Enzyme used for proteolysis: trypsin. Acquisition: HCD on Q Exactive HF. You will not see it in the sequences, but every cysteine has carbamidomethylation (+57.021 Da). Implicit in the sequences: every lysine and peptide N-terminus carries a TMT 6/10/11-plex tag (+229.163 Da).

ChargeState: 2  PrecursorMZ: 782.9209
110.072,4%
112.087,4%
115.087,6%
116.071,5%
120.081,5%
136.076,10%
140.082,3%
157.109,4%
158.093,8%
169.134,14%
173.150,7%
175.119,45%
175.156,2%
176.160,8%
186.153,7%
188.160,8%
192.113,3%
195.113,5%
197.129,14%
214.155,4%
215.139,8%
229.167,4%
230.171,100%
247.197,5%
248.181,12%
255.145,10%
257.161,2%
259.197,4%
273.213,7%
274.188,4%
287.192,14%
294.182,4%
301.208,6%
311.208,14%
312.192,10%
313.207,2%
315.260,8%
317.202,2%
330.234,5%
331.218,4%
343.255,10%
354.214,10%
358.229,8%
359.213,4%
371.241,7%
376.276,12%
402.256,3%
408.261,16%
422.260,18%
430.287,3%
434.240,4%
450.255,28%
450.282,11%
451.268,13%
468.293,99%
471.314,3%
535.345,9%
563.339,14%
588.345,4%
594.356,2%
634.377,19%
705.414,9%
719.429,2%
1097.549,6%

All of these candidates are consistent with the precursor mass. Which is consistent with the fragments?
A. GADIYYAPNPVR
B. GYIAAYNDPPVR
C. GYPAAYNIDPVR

Candidate B: GYIAAYNDPPVR.

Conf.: near certain
Explained peaks: 112.087: immonium R-NH3, 136.076: immonium Y, 157.109: y(1)-H2O, 158.093: y(1)-NH3, 169.134: internal PV-CO, 175.119: y(1), 195.113: internal PP, 197.129: internal PV, 230.171: intact tag, 257.161: y(2)-NH3, 259.197: a(1), 274.188: y(2), 287.192: b(1), 294.182: internal PPV, 354.214: y(3)-NH3, 371.241: y(3), 422.260: a(2), 450.255: b(2), 450.282: y(4)-H2O, 451.268: y(4)-NH3, 468.293: y(4), 535.345: a(3), 563.339: b(3), 634.377: b(4), 705.414: b(5), 1097.549: b(8)